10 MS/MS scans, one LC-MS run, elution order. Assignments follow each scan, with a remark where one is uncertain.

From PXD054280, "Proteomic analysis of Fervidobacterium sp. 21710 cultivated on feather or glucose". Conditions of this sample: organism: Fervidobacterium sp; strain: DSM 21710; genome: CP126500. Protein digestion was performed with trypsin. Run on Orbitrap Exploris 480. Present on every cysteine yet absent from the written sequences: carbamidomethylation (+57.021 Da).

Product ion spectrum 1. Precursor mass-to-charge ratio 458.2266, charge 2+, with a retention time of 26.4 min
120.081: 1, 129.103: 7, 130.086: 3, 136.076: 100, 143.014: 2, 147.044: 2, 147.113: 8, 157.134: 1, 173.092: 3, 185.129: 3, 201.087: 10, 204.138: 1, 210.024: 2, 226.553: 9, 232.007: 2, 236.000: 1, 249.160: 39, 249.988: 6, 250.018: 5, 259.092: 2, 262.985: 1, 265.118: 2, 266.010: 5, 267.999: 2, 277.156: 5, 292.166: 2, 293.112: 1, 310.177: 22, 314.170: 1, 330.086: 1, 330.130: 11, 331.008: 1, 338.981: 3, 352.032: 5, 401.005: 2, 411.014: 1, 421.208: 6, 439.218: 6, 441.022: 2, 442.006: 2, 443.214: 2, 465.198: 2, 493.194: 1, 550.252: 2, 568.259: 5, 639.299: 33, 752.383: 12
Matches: {"YLAEEYK": "99%"}
Monoisotopic mass: 914.4385 Da
Mass error: +0.1 ppm
Ions assigned:
mz,ion
147.113,y1
310.177,y2
439.218,y3
568.259,y4
639.299,y5
752.383,y6
277.156,b2
129.103,y1-H2O
130.086,y1-NH3
292.166,y2-H2O
421.208,y3-H2O
550.252,y4-H2O
249.160,a2
157.134,internal LA-CO
173.092,internal AE-CO
185.129,internal LA
201.087,internal AE
259.092,internal EE
265.118,internal EY-CO
293.112,internal EY
314.170,internal LAE
330.130,internal AEE
443.214,internal LAEE
493.194,internal AEEY
136.076,imm(Y)

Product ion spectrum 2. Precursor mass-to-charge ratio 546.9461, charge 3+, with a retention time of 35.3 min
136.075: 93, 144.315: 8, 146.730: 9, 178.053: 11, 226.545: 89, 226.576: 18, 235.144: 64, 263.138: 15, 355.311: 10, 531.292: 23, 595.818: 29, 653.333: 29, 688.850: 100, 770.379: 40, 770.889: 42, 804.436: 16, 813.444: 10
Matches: {"VYADETRPYLQGAR": "90%"}
Monoisotopic mass: 1637.8162 Da
Mass error: +0.2 ppm
Source protein: Methylthioribose-1-phosphate isomerase (mtnA, A0A172T4G6)
Ions assigned:
mz,ion
804.436,y7
531.292,y9++
595.818,y10++
653.333,y11++
688.850,y12++
770.379,y13++
263.138,b2
235.144,a2
136.075,imm(Y)

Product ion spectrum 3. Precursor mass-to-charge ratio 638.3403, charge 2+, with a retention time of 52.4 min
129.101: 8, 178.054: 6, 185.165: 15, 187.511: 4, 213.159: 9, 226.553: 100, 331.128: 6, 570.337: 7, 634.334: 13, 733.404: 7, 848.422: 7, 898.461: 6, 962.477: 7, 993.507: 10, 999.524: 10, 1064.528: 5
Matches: {"VLTNDVGM[+15.9949]GVVR": "90%"}
Monoisotopic mass: 1274.6653 Da
Mass error: +0.6 ppm
Ions assigned:
mz,ion
634.334,y6
733.404,y7
848.422,y8
962.477,y9
213.159,b2
570.337,y6-CH4SO
999.524,y10-CH4SO
185.165,a2

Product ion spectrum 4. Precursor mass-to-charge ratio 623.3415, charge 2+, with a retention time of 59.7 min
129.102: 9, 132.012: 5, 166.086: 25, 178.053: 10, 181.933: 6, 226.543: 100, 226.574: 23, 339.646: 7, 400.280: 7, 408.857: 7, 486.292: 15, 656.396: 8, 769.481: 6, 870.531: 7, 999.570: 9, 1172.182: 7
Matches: {"VM[+15.9949]ETLGLPIEK": "80%", "VM[+15.9949]ETLGLPLEK": "15%"}
I/L variants: identical fragment masses.
Ions assigned, assuming the first:
mz,ion
486.292,y4
656.396,y6
769.481,y7
870.531,y8
999.570,y9
129.102,y1-H2O

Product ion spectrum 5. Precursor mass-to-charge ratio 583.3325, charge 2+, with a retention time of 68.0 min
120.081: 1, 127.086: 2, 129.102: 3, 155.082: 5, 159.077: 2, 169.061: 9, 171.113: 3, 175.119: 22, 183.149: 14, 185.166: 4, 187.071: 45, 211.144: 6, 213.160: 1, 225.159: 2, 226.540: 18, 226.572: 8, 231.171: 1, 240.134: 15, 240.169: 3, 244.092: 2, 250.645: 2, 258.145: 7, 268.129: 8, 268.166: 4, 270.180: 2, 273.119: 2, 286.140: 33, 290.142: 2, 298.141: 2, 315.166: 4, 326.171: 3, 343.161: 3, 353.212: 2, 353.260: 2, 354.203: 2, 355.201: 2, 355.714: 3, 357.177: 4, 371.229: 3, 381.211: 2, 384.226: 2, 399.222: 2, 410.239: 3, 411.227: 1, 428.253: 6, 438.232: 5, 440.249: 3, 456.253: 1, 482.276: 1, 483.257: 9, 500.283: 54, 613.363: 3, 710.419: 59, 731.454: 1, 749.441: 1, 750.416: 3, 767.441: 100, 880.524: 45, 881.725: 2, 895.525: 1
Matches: {"DGILGPIPIDR": "99%"}
Monoisotopic mass: 1164.6503 Da
Mass error: +0.1 ppm
Source protein: Probable glycine dehydrogenase (decarboxylating) subunit 1 (gcvPA, A0A7C5VKM0)
Ions assigned:
mz,ion
175.119,y1
290.142,y2
500.283,y4
613.363,y5
710.419,y6
355.714,y6++
767.441,y7
384.226,y7++
880.524,y8
286.140,b3
399.222,b4
273.119,y2-NH3
482.276,y4-H2O
483.257,y4-NH3
750.416,y7-NH3
268.129,b3-H2O
381.211,b4-H2O
438.232,b5-H2O
258.145,a3
371.229,a4
127.086,internal GP-CO
155.082,internal GP
171.113,internal GI
183.149,internal PI-CO
211.144,internal PI
268.166,internal LGP
326.171,internal PID

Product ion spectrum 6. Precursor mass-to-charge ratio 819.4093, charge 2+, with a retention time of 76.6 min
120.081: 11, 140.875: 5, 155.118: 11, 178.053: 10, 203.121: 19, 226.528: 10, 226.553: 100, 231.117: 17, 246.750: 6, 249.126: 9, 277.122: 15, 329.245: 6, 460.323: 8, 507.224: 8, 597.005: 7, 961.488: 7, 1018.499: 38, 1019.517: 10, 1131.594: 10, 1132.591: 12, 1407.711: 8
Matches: {"VMFEIGGVDEETAIK": "90%"}
Monoisotopic mass: 1636.8018 Da
Mass error: +1.4 ppm
Source protein: Large ribosomal subunit protein uL16 (rplP, A0A172T0T0)
Ions assigned:
mz,ion
961.488,y9
1018.499,y10
1131.594,y11
1407.711,y13
231.117,b2
507.224,b4
203.121,a2
120.081,imm(F)
1132.591,y11 isotope

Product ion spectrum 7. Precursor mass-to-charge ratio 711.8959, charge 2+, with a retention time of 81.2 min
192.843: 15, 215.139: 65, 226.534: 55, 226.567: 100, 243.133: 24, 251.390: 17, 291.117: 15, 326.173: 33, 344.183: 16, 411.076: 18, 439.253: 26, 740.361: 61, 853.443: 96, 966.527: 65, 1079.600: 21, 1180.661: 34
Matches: {"EITLLITYEATR": "90%"}
Monoisotopic mass: 1421.7766 Da
Mass error: +0.5 ppm
Source protein: Uracil phosphoribosyltransferase (upp, A0A7V4NEX3)
Ions assigned:
mz,ion
740.361,y6
853.443,y7
966.527,y8
1180.661,y10
243.133,b2
344.183,b3
326.173,b3-H2O
439.253,b4-H2O
215.139,a2

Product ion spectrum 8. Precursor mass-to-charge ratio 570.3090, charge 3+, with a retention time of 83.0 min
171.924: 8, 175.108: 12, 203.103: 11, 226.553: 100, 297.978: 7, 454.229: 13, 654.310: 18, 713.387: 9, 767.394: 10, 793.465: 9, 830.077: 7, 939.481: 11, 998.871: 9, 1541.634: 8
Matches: {"TTVAVNLATALAESGYK": "90%"}
Monoisotopic mass: 1707.9043 Da
Mass error: +0.5 ppm
Ions assigned:
mz,ion
454.229,y4
654.310,y6
767.394,y7
939.481,y9
203.103,b2
175.108,a2

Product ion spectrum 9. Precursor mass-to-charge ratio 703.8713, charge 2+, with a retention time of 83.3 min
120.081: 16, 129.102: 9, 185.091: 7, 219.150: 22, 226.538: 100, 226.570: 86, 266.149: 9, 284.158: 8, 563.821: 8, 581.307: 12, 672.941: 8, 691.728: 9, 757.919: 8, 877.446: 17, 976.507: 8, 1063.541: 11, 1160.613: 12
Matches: {"VFPSVMDAVNSIK": "90%"}
Monoisotopic mass: 1405.7275 Da
Mass error: +0.4 ppm
Ions assigned:
mz,ion
877.446,y8
976.507,y9
1063.541,y10
1160.613,y11
129.102,y1-H2O
219.150,a2
266.149,internal PSV-H2O
284.158,internal PSV
120.081,imm(F)

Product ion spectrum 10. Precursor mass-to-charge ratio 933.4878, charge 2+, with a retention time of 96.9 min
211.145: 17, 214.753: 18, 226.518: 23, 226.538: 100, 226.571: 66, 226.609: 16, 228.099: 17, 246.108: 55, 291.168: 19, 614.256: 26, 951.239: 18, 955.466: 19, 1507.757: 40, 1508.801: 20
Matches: {"SGTLPLTQLIDLCYSGK": "90%"}
Monoisotopic mass: 1864.9605 Da
Mass error: +0.3 ppm
Source protein: Probable butyrate kinase (buk, A0A172T335)
Ions assigned:
mz,ion
291.168,y3
614.256,y5
955.466,y8
1507.757,y13
246.108,b3
228.099,b3-H2O